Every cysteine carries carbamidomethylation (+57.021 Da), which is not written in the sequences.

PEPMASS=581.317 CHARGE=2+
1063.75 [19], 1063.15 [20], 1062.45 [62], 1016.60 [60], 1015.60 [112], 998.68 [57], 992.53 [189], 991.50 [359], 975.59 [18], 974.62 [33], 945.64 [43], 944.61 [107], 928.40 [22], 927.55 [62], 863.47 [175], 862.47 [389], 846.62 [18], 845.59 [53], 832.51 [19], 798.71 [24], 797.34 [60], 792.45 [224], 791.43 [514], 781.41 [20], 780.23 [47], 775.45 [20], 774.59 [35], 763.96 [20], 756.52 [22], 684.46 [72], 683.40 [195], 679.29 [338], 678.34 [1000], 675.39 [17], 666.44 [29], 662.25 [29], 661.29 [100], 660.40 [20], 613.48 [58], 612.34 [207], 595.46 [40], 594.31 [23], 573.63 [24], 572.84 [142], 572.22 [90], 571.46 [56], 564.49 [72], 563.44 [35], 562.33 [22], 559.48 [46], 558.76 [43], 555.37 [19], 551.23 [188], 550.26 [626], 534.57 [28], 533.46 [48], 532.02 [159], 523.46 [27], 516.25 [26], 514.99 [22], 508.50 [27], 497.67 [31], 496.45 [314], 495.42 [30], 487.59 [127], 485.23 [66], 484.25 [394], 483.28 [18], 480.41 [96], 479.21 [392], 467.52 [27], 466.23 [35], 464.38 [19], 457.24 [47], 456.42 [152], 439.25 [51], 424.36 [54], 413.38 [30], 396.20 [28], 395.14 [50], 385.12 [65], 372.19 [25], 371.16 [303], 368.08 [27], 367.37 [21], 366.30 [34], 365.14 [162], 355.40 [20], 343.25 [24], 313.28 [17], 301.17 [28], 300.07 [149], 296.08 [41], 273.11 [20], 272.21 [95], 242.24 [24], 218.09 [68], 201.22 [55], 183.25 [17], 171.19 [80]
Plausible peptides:
1. VAEALQANFAK (confident, 99%)
Modifications: none
Formula: C52H84N14O16
Monoisotopic mass: 1160.6190 Da
Explained intensity: 77%
Cleavages seen: 10 of 10
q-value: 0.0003
Protein: Peptide/nickel transport system substrate-binding protein (HNR31_003347, A0A7V9Z9G4)
Location: 390-400
Measured neutral mass: 1160.619 Da
Stretches of unproven order: none
Labelled peaks: 218.09 (y2); 365.14 (y3); 479.21 (y4); 550.26 (y5); 678.34 (y6); 791.43 (y7); 862.47 (y8); 991.50 (y9); 496.45 (y9^2); 1062.45 (y10); 532.02 (y10^2); 171.19 (b2); 300.07 (b3); 371.16 (b4); 484.25 (b5); 612.34 (b6); 683.40 (b7); 797.34 (b8); 944.61 (b9); 1015.60 (b10); 661.29 (y6-NH3); 466.23 (b5-H2O); 594.31 (b6-H2O); 272.21 (a3); 343.25 (a4); 572.22 (p-H2O^2); 366.30 (y3 iso1); 372.19 (b4 iso1); 480.41 (y4 iso1); 485.23 (b5 iso1); 551.23 (y5 iso1); 613.48 (b6 iso1); 662.25 (y6-NH3 iso1); 679.29 (y6 iso1); 684.46 (b7 iso1); 792.45 (y7 iso1); 863.47 (y8 iso1); 945.64 (b9 iso1); 992.53 (y9 iso1); 1016.60 (b10 iso1)

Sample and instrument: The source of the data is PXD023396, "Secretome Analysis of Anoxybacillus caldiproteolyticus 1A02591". The specimen is from Thermaerobacillus caldiproteolyticus. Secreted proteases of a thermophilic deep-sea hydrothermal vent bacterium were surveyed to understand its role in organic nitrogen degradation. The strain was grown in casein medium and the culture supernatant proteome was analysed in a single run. Sample details: strain: 1A02591; material: culture supernatant (secretome); medium: casein medium (0.3% casein, 0.2% yeast extract, artificial seawater, pH 7.5); time: 12 h growth at 55°C; extract: TCA/acetone precipitated proteins, trypsin digest; genome: JAEILW000000000. Peptides were generated by digestion with trypsin. Note that the data were acquired on LTQ Orbitrap Elite with CID fragmentation. Fragment m/z values are accurate only to about 0.5.